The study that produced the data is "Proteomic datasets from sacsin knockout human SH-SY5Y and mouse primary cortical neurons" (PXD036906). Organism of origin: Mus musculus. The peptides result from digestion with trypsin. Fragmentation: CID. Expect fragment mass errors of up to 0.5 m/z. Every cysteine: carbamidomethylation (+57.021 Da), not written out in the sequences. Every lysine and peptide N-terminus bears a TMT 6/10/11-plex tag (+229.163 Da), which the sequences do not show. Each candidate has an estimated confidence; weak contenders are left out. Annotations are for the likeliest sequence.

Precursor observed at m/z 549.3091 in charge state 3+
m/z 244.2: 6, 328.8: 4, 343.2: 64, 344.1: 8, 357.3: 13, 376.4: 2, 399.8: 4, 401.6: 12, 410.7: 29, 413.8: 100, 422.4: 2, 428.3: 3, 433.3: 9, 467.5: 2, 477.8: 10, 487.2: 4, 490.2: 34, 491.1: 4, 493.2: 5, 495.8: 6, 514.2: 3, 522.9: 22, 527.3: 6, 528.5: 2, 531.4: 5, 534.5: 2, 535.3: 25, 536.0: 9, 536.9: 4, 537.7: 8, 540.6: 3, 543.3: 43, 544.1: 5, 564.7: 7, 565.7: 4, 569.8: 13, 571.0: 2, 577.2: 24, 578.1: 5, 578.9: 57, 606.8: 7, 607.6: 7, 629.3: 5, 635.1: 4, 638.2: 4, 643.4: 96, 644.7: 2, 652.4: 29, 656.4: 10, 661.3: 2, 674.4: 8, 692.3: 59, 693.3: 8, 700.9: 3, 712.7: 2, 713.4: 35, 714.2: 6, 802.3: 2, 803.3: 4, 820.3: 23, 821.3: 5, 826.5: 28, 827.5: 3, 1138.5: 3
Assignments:
- y4+, 490.2
- y5+, 577.2
- y6+, 692.3
- y7+, 820.3
- y7++, 410.7
- y9++, 495.8
- b3+, 527.3
- b4+, 656.4
- b5+, 713.4
- b5++, 357.3
- b6+, 826.5
- b6++, 413.8
- b7++, 477.8
- b8++, 535.3
- b9++, 578.9
- b11++, 700.9
- y7-H2O+, 802.3
- y7-NH3+, 803.3
- y7-H2O++, 401.6
- b9-H2O+, 1138.5
- b9-H2O++, 569.8
- y3+ or b1+, 343.2
- b10-H2O++ or y12-H2O++, 643.4
- y12++ or b10++, 652.4
- parent-H2O+++, 543.3
- y4+ 13C, 491.1
- b3+ 13C, 528.5
- y5+ 13C, 578.1
- y6+ 13C, 693.3
- b5+ 13C, 714.2
- y7+ 13C, 821.3
- b6+ 13C, 827.5
Potential peptides:
#1 LAIEGLQDSFPAR 99%
Chemical formula: C71[13C]4H121N18[15N]O22
Cleavages seen: 8 of 12
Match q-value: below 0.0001
Precursor neutral mass: 1644.905 Da
Order not fixed by the main ion series: L1-I3, F10-P11, A12-R13